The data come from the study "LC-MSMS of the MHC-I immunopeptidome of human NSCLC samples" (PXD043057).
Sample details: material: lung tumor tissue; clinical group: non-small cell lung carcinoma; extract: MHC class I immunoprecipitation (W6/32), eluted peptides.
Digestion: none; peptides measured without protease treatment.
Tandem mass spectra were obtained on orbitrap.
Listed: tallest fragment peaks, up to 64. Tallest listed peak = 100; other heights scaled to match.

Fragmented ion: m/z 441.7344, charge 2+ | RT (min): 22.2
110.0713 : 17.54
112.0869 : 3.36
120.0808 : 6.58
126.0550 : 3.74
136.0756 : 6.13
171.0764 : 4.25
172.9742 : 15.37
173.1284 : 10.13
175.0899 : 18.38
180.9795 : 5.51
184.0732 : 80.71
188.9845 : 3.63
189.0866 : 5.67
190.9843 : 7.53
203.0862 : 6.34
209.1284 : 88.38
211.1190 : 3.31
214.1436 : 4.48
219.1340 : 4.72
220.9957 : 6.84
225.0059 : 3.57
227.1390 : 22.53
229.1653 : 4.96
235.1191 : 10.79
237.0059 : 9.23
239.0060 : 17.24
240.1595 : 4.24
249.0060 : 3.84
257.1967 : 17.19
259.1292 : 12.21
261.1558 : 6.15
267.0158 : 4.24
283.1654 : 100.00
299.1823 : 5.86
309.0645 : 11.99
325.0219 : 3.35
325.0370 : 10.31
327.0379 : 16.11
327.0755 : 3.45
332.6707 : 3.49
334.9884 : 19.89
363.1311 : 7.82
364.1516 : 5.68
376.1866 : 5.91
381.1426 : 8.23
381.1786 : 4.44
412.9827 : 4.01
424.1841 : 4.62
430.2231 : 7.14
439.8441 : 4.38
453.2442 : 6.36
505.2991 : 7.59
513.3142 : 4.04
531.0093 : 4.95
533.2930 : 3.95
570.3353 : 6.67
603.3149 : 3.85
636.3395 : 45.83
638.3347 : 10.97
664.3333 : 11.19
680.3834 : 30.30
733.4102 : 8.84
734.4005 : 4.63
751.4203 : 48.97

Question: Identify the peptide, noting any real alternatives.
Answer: MAARPHSI
ID confidence: 0.99

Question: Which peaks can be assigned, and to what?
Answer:
ion	m/z
y7	751.4203
a6	636.3395
y6	680.3834
a2	175.0899
immonium H	110.0713
b6	664.3333
y7-H2O	733.4102
b4	430.2231
y4	453.2442
b2	203.0862
b7^2	376.1866
int(AAR)	299.1823
y2	219.1340
y7-NH3	734.4005
b6^2	332.6707
immonium R-NH3	112.0869

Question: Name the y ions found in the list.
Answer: y2, y4, y6 and y7.

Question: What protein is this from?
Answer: Heterogeneous nuclear ribonucleoproteins A2/B1 (HNRNPA2B1, P22626), residues 79 to 86.